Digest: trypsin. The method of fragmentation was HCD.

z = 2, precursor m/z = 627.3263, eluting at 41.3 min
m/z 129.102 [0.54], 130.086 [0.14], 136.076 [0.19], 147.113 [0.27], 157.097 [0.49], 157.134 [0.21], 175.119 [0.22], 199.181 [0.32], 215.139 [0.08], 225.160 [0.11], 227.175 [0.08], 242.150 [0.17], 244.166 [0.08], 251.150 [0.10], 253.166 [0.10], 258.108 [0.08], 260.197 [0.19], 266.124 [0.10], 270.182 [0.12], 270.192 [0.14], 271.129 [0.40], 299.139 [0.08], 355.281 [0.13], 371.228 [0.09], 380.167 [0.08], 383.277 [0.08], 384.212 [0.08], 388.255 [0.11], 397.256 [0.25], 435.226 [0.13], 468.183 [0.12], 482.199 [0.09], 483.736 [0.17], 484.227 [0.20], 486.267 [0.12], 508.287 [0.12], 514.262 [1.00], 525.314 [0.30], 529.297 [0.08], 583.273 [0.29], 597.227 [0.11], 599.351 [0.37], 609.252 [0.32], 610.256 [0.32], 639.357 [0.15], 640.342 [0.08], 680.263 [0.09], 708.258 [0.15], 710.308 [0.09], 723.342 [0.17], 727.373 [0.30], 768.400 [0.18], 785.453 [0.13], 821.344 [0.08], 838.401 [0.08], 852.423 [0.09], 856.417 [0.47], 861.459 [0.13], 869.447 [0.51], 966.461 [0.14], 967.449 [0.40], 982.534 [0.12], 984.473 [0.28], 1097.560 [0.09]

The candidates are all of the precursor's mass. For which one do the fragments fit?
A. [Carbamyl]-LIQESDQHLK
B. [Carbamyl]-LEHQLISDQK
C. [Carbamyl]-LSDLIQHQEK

Option: A; peptide: [Carbamyl]-LIQESDQHLK.

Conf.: firm
Assignments: 129.102 (a(1)), 130.086 (y(1)-NH3), 147.113 (y(1)), 157.097 (b(1)), 260.197 (y(2)), 270.182 (b(2)), 397.256 (y(3)), 468.183 (int SDQH), 483.736 (y(8)-H2O++), 484.227 (y(8)-NH3++), 508.287 (y(4)-NH3), 525.314 (y(4)), 640.342 (y(5)), 727.373 (y(6)), 838.401 (y(7)-H2O), 856.417 (y(7)), 966.461 (y(8)-H2O), 967.449 (y(8)-NH3), 984.473 (y(8)), 1097.560 (y(9))